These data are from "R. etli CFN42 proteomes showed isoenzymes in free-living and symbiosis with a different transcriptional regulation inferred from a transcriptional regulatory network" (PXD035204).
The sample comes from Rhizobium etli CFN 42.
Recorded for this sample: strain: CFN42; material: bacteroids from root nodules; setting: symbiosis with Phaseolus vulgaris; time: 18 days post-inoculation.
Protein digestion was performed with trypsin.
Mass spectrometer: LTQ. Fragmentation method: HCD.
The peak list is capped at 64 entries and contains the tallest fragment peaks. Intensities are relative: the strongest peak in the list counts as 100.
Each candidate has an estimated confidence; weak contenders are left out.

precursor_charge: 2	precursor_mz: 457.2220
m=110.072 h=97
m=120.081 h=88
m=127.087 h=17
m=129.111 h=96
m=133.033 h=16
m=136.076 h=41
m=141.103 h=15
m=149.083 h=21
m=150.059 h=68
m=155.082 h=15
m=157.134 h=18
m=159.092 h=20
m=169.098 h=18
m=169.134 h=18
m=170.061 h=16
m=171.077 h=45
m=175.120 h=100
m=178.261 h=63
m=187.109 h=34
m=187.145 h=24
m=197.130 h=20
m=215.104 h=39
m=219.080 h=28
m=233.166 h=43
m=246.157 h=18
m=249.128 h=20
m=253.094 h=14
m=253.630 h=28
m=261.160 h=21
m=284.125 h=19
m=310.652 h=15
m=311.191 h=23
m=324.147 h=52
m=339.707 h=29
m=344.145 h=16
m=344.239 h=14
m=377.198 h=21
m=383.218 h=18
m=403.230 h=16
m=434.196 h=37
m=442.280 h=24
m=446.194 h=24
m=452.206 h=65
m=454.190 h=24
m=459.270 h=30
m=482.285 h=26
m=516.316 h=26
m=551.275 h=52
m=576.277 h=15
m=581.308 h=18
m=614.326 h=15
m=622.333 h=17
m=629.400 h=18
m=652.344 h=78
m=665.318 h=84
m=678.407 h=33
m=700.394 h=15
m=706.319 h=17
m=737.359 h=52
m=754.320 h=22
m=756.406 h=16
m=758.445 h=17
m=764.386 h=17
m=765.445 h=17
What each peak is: [(150.059, "y1"), (249.128, "y2"), (324.147, "b2"), (452.206, "b3"), (551.275, "b4"), (665.318, "b5"), (764.386, "b6"), (434.196, "b3-H2O"), (110.072, "immonium H"), (159.092, "immonium W")]
Candidates, best first:
1) HWQVNVM: 95%
Mods: none
Formula: C41H60N12O10S
Explained intensity: 25%
Bonds covered: 5 of 6
Source protein: Probable 3-oxoacyl-[acyl-carrier protein] reductase protein (RHE_CH01048, Q2KBC9)
Organism: Rhizobium etli
Cleavage: one end was not made by the enzyme
Residues the ladder does not order: H1-W2